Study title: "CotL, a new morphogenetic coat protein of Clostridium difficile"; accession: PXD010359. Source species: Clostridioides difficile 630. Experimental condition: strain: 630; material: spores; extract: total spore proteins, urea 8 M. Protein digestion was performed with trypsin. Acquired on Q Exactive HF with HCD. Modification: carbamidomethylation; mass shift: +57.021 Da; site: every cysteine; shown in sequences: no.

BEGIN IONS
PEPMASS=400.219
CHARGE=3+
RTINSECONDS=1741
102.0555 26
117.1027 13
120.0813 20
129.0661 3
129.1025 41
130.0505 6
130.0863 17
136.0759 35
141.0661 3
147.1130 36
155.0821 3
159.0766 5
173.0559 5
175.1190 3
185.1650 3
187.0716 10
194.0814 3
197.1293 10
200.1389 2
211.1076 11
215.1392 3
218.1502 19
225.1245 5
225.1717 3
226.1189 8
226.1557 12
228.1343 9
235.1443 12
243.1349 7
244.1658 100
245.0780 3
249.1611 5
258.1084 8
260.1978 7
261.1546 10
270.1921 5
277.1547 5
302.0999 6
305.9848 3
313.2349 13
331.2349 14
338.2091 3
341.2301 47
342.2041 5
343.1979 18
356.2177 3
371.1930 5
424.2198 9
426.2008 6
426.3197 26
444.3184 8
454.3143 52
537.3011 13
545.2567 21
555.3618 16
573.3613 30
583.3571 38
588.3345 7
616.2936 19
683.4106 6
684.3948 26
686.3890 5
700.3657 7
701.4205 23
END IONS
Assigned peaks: immonium E at 102.0555, y1-H2O+ at 129.1025, y1-NH3+ at 130.0863, y1+ at 147.1130, y2-H2O+ at 226.1557, y2+ at 244.1658, EAG internal at 258.1084, b2+ at 270.1921, GED internal at 302.0999, a3+ at 313.2349, b3+ at 341.2301, LEAG internal at 371.1930, a4+ at 426.3197, b4+ at 454.3143, y5+ at 545.2567, a5+ at 555.3618, b5+ at 583.3571, y6+ at 616.2936
Leading candidate: RLALEAGEDPK
Estimated confidence: high
Alternatives: none in contention
Mods: none; Chemical formula: C51H87N15O18; Theoretical neutral mass: 1197.6354 Da; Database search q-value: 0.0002; Protein match: Thiamine biosynthesis protein ThiH (thiH, Q185U4); Location: 123-133; Protein's organism: Clostridioides difficile; Residues whose order the peaks leave open: R1-L2, G7-D9